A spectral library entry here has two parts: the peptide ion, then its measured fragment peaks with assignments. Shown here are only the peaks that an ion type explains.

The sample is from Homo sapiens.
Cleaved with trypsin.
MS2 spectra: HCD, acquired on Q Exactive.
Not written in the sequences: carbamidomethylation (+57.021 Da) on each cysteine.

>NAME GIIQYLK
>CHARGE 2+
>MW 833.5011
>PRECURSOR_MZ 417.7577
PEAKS
1) 664.400=5 y5
2) 551.322=2 y4
3) 534.292=3 y4-NH3
4) 423.260=4 y3
5) 405.212=5 int IQY
6) 260.196=5 y2
7) 171.112=5 b2
8) 147.112=15 y1
9) 143.118=37 a2
10) 136.076=7 imm Y
11) 130.086=7 y1-NH3
12) 129.102=14 y1-H2O
13) 101.071=5 imm Q
14) 86.097=100 imm L/I
15) 84.081=10 imm K-NH3
16) 84.045=7 imm Q-NH3
Posterior probability: 98%